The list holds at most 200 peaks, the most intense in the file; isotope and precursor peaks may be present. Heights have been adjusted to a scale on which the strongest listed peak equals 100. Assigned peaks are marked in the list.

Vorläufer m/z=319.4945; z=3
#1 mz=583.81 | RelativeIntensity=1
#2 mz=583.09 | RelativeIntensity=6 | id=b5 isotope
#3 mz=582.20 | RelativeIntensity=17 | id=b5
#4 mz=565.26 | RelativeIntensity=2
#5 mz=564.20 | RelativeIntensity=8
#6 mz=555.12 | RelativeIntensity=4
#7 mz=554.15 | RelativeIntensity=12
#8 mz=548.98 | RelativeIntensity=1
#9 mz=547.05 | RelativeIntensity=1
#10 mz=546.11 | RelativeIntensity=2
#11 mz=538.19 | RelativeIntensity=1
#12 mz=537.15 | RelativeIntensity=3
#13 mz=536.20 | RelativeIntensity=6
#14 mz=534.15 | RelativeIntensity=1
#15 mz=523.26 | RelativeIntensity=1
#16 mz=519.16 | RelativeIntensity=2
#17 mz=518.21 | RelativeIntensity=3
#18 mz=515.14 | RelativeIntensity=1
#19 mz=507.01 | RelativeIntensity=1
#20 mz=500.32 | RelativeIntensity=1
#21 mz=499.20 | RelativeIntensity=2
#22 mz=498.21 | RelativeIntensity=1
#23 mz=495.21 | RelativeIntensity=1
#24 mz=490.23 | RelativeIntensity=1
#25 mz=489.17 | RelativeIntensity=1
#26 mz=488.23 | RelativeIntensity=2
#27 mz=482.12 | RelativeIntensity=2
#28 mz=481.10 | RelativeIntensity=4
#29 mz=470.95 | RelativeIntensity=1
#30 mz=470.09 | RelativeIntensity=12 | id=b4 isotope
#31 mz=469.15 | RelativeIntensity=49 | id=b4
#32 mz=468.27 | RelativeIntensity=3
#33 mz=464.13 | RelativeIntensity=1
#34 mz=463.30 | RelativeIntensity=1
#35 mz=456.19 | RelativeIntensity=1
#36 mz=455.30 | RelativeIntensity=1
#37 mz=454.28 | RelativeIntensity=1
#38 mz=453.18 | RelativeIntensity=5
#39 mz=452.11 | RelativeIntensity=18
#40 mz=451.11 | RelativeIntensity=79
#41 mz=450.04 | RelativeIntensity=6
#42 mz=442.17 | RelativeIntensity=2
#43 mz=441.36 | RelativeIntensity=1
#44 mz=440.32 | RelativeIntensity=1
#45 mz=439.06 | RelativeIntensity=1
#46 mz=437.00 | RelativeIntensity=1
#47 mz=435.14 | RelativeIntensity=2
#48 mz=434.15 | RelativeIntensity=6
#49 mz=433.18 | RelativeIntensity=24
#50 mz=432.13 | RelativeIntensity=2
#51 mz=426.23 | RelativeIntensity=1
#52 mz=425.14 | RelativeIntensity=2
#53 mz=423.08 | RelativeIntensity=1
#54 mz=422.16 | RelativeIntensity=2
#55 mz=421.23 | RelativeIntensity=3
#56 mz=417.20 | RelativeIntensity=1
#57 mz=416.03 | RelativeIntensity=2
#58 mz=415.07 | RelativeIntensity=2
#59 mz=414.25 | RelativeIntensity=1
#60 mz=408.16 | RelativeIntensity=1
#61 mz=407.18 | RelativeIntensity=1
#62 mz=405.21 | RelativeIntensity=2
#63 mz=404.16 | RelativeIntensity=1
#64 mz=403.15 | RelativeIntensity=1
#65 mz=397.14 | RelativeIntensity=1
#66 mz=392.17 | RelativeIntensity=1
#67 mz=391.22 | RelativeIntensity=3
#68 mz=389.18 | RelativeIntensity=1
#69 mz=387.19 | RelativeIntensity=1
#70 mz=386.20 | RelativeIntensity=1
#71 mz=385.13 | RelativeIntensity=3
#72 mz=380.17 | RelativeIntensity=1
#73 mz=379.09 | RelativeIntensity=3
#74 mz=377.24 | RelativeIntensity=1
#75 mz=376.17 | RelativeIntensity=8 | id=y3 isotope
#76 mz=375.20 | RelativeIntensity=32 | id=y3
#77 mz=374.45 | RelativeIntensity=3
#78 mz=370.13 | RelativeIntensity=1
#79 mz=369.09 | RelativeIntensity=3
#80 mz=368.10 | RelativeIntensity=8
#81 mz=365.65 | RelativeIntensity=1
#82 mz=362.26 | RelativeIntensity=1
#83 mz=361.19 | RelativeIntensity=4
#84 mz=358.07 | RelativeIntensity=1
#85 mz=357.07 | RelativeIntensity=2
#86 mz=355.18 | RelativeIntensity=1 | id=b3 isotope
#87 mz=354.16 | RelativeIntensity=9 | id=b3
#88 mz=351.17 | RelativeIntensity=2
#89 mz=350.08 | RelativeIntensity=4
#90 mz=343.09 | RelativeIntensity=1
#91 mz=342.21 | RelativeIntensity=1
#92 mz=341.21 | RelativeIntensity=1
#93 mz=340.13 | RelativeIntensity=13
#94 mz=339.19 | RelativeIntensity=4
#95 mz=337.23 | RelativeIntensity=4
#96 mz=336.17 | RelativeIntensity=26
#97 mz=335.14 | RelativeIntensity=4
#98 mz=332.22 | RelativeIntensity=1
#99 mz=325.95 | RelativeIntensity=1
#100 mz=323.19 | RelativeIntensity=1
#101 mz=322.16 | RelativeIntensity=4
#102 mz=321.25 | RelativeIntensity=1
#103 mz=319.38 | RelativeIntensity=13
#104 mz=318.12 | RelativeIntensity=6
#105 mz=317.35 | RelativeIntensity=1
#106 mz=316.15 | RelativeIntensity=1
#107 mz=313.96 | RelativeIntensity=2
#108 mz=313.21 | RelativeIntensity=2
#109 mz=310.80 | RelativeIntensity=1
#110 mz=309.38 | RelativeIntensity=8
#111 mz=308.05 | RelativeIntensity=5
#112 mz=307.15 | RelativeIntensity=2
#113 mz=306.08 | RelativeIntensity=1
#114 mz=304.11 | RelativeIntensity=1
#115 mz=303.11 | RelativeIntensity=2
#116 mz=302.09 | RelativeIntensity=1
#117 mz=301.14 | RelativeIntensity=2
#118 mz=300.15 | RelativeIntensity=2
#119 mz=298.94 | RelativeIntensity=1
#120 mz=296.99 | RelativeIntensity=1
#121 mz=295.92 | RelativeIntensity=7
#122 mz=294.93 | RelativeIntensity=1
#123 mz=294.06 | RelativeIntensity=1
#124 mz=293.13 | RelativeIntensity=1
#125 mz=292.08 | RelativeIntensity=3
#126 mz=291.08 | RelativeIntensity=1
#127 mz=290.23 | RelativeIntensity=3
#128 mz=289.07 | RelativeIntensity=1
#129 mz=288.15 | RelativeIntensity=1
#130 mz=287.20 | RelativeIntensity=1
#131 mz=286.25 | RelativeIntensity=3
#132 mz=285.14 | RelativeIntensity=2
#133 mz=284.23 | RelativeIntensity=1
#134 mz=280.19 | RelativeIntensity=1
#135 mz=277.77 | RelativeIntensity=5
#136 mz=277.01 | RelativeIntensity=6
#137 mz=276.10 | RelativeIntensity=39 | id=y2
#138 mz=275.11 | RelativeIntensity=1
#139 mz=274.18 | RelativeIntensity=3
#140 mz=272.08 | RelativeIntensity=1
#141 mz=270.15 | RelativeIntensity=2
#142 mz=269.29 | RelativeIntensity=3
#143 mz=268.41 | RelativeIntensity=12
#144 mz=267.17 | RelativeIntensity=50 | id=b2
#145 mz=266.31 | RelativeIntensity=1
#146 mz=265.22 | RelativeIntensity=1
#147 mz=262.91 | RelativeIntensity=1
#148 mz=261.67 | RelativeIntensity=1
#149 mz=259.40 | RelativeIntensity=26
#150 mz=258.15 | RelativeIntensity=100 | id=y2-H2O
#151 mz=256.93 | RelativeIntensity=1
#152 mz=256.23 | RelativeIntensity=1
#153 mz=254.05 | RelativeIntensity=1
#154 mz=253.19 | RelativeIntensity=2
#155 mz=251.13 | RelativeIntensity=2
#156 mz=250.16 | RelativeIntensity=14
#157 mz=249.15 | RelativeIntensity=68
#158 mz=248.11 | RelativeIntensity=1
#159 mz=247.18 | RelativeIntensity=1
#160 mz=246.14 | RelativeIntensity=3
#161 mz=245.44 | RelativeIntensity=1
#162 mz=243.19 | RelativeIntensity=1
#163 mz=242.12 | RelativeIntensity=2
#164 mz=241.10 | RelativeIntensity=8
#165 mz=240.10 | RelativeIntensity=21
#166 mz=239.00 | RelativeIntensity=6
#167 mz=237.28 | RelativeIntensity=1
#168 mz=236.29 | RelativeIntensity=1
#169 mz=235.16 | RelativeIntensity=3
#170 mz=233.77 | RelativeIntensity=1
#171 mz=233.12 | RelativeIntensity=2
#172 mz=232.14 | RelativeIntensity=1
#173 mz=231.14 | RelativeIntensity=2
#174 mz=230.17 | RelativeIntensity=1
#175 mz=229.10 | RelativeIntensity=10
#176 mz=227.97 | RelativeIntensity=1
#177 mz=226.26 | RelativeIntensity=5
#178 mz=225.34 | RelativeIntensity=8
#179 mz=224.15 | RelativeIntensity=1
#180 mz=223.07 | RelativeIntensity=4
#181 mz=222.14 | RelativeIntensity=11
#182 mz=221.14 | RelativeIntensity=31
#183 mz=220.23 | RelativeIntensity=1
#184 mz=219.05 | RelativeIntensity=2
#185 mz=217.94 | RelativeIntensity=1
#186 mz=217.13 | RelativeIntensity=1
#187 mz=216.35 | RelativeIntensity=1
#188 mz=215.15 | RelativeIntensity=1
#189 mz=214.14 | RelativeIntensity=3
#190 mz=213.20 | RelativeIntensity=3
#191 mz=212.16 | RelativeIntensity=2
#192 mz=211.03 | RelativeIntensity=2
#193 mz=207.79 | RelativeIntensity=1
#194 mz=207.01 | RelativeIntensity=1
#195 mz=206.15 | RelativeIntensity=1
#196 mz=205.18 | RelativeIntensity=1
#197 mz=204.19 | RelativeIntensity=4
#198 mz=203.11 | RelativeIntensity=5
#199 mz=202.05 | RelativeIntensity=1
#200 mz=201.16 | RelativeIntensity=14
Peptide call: EHSDLVEK
Match confidence: 0.98
Competing matches: nothing close
Modifications: none
Molecular formula: C40H65N11O16
Calculated mass: 955.4611 Da
Intensity explained: 30%
Cleavages seen: 5 of 7
Protein: Iron-sulfur cluster assembly protein SufD (sufD, O32165)
Organism: Bacillus subtilis
Neutral mass: 955.462 Da

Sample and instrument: This one is from Bacillus subtilis subsp. subtilis NCIB 3610 = ATCC 6051 = DSM 10. Digested with trypsin. Fragmentation was carried out by HCD. Low-resolution MS/MS; allow 0.5 m/z on fragment masses.